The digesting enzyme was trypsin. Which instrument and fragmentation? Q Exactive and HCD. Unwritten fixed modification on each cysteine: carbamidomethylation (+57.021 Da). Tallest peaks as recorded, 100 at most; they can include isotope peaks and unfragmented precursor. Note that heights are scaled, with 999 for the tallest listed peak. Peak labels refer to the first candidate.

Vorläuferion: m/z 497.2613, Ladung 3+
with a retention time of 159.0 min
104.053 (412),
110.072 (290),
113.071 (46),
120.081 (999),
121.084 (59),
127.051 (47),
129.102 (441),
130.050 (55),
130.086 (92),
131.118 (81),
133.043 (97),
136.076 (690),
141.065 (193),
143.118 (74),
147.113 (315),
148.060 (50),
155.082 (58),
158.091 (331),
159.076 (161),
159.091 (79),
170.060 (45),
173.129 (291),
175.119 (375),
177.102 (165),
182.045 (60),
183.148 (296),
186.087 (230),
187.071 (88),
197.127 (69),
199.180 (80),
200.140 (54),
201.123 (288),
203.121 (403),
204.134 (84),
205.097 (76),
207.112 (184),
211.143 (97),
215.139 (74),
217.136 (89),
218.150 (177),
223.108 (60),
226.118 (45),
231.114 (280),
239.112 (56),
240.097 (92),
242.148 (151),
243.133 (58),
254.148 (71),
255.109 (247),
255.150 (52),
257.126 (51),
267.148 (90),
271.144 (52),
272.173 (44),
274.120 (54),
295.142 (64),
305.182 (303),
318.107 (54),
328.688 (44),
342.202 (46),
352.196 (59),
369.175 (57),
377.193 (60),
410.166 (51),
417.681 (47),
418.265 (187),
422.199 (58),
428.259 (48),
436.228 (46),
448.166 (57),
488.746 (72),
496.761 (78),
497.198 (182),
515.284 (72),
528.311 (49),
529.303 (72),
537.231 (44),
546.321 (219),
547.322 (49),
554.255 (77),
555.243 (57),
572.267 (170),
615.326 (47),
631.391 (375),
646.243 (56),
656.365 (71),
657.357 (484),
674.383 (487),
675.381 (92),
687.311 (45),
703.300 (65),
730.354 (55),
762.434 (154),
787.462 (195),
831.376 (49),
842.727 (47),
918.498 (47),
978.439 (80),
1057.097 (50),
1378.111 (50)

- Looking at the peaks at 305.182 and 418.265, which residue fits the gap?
  The residue matching the gap of 113.083 is leucine or isoleucine (L/I), residue mass 113.084.

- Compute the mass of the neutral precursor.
  By the relation M = (m/z − 1.00728) × 3, M is 1488.762 Da.

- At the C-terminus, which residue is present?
  Lysine, symbol K.

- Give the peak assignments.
  147.11 y1 +K, 218.15 y2 +A, 305.18 y3 +S, 418.27 y4 +L, 546.32 y5 +Q, 674.38 y6 +Q, 787.46 y7 +I, 918.50 y8 +M, 186.09 b2 +NA, 572.27 b6, 703.30 b7 +M, 129.10 y1-18, 130.09 y1-17, 200.14 y2-18, 201.12 y2-17, 528.31 y5-18, 529.30 y5-17, 656.37 y6-18, 657.36 y6-17, 328.69 y6-18^2+, 255.11 b3-18, 369.18 b4-17, 554.26 b6-18, 555.24 b6-17, 158.09 a2, 104.05 imm M, 547.32 y5 isotope, 675.38 y6 isotope

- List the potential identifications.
  NASLGEMIQQLSAK
Chance of being right: 99%

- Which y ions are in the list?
  y1, y2, y3, y4, y5, y6, y7 and y8.

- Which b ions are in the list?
  b2, b6 and b7.

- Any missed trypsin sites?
  None present.

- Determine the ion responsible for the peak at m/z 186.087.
  mz=186.087; ion=b2; description=the first 2 residues (NA), charge 1+